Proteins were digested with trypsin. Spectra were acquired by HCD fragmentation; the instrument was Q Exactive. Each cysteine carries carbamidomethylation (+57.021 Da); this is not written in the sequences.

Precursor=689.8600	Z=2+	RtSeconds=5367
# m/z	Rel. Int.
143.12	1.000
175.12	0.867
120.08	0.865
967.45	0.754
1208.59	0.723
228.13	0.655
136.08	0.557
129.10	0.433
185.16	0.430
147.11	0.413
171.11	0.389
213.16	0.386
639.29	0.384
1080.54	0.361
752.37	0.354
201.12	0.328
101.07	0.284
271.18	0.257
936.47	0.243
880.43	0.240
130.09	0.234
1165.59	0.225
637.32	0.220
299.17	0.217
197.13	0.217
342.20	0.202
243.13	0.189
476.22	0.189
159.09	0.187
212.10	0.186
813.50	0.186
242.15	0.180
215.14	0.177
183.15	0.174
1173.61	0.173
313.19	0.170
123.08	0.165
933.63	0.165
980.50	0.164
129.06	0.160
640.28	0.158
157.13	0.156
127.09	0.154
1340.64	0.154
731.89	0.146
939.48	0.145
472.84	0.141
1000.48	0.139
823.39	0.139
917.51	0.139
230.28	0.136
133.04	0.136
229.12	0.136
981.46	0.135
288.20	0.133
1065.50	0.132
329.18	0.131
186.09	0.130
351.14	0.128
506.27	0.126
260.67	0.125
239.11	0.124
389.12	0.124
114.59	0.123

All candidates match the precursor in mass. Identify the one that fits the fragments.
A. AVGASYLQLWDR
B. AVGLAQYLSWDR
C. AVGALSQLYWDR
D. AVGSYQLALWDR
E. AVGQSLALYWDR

Pick C, AVGALSQLYWDR. Matched b and y fragment ions: 7 for A, 6 for B, 11 for C, 5 for D and 7 for E.

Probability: 99%
Ions assigned: Q immonium (101.07) | internal GA (129.06) | Y immonium (136.08) | a2 (143.12) | W immonium (159.09) | b2 (171.11) | y1 (175.12) | internal LS (201.12) | b3 (228.13) | internal QL (242.15) | a4 (271.18) | b4 (299.17) | internal LSQ (329.18) | y3 (476.22) | y4 (639.29) | y5 (752.37) | y6 (880.43) | y7 (967.45) | y8 (1080.54) | y10 (1208.59)